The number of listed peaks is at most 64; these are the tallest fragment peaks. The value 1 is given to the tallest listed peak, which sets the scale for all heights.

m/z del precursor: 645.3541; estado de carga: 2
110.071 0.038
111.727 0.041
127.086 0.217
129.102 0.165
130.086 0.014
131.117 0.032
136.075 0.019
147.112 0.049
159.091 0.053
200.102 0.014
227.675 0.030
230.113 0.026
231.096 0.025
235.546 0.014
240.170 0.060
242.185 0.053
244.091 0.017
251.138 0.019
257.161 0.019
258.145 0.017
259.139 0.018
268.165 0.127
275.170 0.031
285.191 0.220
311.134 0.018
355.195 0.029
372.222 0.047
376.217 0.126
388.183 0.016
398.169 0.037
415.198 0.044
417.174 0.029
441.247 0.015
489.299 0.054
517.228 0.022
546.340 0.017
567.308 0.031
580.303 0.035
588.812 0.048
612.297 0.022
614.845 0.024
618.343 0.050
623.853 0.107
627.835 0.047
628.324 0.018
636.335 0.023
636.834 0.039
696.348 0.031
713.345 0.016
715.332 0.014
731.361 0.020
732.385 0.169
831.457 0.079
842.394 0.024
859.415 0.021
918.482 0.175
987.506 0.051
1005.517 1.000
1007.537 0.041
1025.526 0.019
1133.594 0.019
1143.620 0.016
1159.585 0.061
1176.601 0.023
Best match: LK(carb)SSVNELTQK
Conf.: 0.90
Modifications: carbamylation on K2; Mass error: -3.9 ppm; Matched intensity: 67%; Bonds covered: 10 of 10; Species: Homo sapiens; Measured neutral mass: 1288.694 Da; Order not shown by the fragments: none
Peak assignments: y9 1005.517, b2 285.191, y8 918.482, y6 732.385, y1-H2O 129.102, b2-NH3 268.165, y3 376.217, y7 831.457, y10-NH3 1159.585, y4 489.299, y9-H2O 987.506, y5 618.343, y1 147.112, y10²⁺ 588.812, b3 372.222, y10-NH3²⁺ 580.303, y2 275.170, b3-NH3 355.195, internal TQ 230.113, y2-H2O 257.161, internal K(carb)S 259.139, y2-NH3 258.145, internal NE 244.091, internal SSVN 388.183, b4-H2O 441.247, y1-NH3 130.086

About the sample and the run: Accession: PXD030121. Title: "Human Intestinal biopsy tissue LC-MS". The sample was taken from Homo sapiens. The proteins underwent trypsin digestion. MS instrument: Orbitrap Exploris 480 | fragmentation: HCD.